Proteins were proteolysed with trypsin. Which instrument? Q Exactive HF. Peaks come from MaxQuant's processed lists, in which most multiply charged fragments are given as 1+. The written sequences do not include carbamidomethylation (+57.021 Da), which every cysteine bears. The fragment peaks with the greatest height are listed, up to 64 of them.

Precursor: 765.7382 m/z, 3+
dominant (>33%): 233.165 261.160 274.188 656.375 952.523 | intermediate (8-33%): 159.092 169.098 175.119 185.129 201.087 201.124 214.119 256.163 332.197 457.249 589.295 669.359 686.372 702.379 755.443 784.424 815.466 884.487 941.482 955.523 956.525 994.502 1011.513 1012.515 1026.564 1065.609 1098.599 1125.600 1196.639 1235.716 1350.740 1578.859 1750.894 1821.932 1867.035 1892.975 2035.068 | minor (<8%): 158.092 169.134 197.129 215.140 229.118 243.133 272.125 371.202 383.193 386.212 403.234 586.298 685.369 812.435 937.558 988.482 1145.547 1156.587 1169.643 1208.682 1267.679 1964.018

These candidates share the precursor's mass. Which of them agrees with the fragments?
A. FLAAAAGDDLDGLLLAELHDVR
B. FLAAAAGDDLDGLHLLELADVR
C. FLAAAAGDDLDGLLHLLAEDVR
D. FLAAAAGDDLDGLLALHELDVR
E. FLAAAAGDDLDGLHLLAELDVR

C

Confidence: 0.99
Ions assigned:
y1-NH3	158.092
y1	175.119
int. LA	185.129
int. AE	201.087
int. DL-CO	201.124
int. AAA	214.119
int. DL	229.118
a2	233.165
b2	261.160
y2	274.188
b3	332.197
y3-H2O	371.202
b4	403.234
y5	589.295
y6	702.379
y7	815.466
y8	952.523
b20 2+	1011.513
y9	1065.609
y11	1235.716
y12	1350.740
y14	1578.859
y16	1750.894
y17	1821.932
y18	1892.975
y19	1964.018
y20	2035.068